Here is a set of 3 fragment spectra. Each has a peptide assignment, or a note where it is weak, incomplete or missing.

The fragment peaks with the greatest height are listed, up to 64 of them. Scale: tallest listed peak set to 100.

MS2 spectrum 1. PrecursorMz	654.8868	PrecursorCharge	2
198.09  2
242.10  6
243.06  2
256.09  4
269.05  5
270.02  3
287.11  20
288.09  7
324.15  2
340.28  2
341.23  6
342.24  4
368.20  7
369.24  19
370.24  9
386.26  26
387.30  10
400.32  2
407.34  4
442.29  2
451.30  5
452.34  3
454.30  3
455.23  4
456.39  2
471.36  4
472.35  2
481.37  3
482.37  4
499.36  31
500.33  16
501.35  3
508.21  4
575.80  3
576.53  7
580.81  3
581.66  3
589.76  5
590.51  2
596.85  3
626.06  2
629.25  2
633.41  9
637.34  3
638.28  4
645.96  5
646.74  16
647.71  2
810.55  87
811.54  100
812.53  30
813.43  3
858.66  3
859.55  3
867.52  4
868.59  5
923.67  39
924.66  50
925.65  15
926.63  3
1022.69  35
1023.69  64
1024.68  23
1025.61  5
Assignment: (+57.02)-TKVIPYVRYL
Confidence: 70%
Lower-ranked matches: TK(+57.02)VIPYVRYL (5%)
Fragment assignments under the best match:
810.55,y6
923.67,y7
1022.69,y8
499.36,b4
386.26,b3
287.11,b2
369.24,b3-NH3
646.74,precursor-NH3^2
368.20,b3-H2O
269.05,b2-H2O
451.30,y3
645.96,precursor-H2O^2
471.36,a4
482.37,b4-NH3
481.37,b4-H2O
858.66,b7

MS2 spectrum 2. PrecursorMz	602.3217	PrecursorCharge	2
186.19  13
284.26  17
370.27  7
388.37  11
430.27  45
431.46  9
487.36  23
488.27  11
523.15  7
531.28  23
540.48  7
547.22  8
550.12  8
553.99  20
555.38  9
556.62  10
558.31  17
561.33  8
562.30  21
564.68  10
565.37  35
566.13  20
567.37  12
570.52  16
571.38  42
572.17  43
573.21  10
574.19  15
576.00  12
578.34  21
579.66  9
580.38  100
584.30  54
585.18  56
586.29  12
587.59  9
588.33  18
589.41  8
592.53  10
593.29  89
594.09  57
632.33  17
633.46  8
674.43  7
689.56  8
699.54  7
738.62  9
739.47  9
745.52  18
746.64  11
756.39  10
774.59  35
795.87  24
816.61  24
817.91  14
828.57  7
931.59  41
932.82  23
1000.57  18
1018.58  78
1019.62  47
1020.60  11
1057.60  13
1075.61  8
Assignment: (+57.02)-KSDALTTPWK
Confidence: 65%
Lower-ranked matches: K(+57.02)SDALTTPWK (25%)
Fragment assignments under the best match:
593.29,precursor-H2O^2
1018.58,y9
1019.62,y9 M+1
430.27,y3
572.17,b5
931.59,y8
774.59,b7
816.61,y7
531.28,y4
745.52,y6
1000.57,y9-H2O
632.33,y5
186.19,b1
1057.60,b9
746.64,y6 M+1
388.37,b3
756.39,b7-H2O
573.21,b5 M+1
555.38,b5-NH3
431.46,y3 M+1
633.46,y5 M+1
370.27,b3-H2O

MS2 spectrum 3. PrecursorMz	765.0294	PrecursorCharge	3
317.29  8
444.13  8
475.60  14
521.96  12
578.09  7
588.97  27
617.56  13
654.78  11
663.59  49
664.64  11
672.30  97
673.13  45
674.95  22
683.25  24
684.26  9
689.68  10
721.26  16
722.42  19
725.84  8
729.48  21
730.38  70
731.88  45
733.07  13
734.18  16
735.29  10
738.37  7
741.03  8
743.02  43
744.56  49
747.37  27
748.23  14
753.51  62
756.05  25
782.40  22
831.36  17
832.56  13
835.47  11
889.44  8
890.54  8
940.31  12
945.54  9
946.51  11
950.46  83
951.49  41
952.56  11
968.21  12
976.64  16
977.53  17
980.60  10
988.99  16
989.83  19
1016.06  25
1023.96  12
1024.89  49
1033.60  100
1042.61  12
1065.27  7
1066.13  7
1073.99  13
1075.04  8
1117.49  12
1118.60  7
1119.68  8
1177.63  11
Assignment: VELC(+71.04)RYDPEGDNTGEQVAVK
Confidence: 80%
Fragment assignments:
672.30,b5 or y13^2
950.46,b7
730.38,y7
1024.89,b18^2
731.88,b12^2
951.49,b7 M+1
588.97,b9^2
782.40,b13^2
674.95,b11^2
831.36,y8
976.64,y17^2
988.99,b17^2
475.60,b7^2
1073.99,b19^2
617.56,b10^2
1117.49,y11
835.47,b6
945.54,y9
317.29,y3
889.44,y16^2
1118.60,y11 M+1

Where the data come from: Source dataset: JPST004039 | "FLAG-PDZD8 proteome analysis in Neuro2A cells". The sample was prepared from Mus musculus. Anti-FLAG immunoprecipitation from whole-cell extracts, SDS-PAGE with silver staining, shotgun LC-MS/MS on an LTQ Orbitrap. For digestion, trypsin was used. Tandem mass spectra were obtained on LTQ Orbitrap. Fragments were measured at unit resolution, so match them within 0.5 m/z.